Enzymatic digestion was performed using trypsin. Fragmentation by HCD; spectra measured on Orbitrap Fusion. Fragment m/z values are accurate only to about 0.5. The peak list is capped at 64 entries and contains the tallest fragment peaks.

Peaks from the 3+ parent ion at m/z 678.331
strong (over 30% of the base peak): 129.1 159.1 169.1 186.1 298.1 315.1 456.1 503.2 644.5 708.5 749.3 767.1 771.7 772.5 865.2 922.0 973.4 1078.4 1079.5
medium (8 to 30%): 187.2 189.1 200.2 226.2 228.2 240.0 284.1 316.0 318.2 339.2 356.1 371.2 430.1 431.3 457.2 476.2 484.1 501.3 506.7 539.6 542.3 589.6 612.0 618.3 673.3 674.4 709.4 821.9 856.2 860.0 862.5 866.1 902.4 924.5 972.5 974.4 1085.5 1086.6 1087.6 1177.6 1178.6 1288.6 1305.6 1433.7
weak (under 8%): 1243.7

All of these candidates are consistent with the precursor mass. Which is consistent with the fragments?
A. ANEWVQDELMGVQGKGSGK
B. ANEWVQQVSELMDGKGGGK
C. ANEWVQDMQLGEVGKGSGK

Option: B; peptide: ANEWVQQVSELMDGKGGGK. Matched b and y ions by option: 11 for A, 20 for B and 10 for C.

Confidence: 99%
Matched peaks:
- y1-H2O, 129.1
- imm W, 159.1
- b2-NH3, 169.1
- b2, 186.1
- b3-NH3, 298.1
- b3, 315.1
- y4, 318.2
- b4-NH3, 484.1
- b4, 501.3
- y6, 503.2
- y11 2+, 539.6
- y12 2+, 589.6
- y7, 618.3
- y13-H2O 2+, 644.5
- b12 2+, 708.5
- y8, 749.3
- y15 2+, 767.1
- y16 2+, 860.0
- y9, 862.5
- y17 2+, 924.5
- y18-H2O 2+, 972.5
- y11, 1078.4
- y11 isotope, 1079.5
- y12, 1177.6
- y12 isotope, 1178.6
- y13-NH3, 1288.6
- y13, 1305.6
- y14, 1433.7